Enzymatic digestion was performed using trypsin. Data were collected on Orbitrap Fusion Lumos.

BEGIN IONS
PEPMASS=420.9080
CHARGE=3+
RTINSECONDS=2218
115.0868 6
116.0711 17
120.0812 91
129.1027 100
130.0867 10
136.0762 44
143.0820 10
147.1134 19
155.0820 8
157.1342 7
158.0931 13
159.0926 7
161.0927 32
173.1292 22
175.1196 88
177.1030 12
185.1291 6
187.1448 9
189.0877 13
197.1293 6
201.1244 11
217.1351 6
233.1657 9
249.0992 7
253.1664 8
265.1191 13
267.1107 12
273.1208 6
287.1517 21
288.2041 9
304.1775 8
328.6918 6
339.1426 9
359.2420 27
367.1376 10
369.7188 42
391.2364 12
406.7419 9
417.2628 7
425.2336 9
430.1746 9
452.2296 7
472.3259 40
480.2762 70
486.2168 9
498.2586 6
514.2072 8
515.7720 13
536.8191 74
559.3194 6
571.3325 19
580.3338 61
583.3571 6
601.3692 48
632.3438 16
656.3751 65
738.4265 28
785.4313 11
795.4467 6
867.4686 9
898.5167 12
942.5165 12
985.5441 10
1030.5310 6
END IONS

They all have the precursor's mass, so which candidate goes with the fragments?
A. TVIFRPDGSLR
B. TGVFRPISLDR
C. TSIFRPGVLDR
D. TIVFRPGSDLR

Answer C: TSIFRPGVLDR. Matching the b and y ions to the spectrum gives 4 for A, 2 for B, 9 for C and 3 for D.

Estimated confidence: very high
Peak identities: [(120.0812, "Imm-F"), (155.0820, "int. PG"), (158.0931, "y1-17"), (161.0927, "a2"), (173.1292, "int. SI-28"), (175.1196, "y1"), (189.0877, "b2"), (201.1244, "int. SI"), (273.1208, "y2-17"), (304.1775, "int. FR"), (328.6918, "y6^2"), (406.7419, "y7^2"), (417.2628, "int. IFR"), (480.2762, "y8^2"), (536.8191, "y9^2"), (559.3194, "y5"), (571.3325, "y10-18^2"), (580.3338, "y10^2"), (656.3751, "y6"), (795.4467, "y7-17"), (942.5165, "y8-17")]